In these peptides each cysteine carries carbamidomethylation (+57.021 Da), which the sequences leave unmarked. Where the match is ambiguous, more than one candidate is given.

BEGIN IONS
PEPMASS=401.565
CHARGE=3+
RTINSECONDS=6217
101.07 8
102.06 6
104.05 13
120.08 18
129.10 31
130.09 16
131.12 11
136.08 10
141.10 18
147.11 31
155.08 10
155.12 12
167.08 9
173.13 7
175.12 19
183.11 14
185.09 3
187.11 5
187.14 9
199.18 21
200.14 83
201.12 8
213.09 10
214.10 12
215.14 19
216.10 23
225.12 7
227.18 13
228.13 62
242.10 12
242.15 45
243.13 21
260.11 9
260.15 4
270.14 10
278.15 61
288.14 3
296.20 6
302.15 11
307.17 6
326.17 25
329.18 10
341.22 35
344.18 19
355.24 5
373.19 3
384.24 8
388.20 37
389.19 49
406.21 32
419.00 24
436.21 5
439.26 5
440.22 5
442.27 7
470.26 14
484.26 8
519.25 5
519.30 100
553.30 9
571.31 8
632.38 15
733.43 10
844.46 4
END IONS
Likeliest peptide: NILETLLQMK (prob. 0.99)
PTMs: none; Formula: C53H95N13O16S; Explained intensity: 73%; Source protein: Small ribosomal subunit protein mS35 (MRPS35, P82673); Neutral mass: 1201.673 Da
Annotated peaks: 147.11 -> y1, 278.15 -> y2, 406.21 -> y3, 519.30 -> y4, 260.15 -> y4(2+), 632.38 -> y5, 733.43 -> y6, 228.13 -> b2, 341.22 -> b3, 470.26 -> b4, 571.31 -> b5, 129.10 -> y1-H2O, 130.09 -> y1-NH3, 388.20 -> y3-H2O, 389.19 -> y3-NH3, 844.46 -> y7-H2O, 553.30 -> b5-H2O, 200.14 -> a2, 442.27 -> a4, 187.14 -> internal TL-CO, 199.18 -> internal IL-CO, 215.14 -> internal TL, 225.12 -> internal LE-H2O, 227.18 -> internal IL, 242.15 -> internal LQ, 243.13 -> internal LE, 260.11 -> internal QM, 326.17 -> internal LET-H2O, 344.18 -> internal LET, 355.24 -> internal LLQ, 373.19 -> internal LQM, 101.07 -> imm(Q), 102.06 -> imm(E), 104.05 -> imm(M)

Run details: Source organism: Homo sapiens. Enzyme: trypsin. Fragment ions were generated by HCD.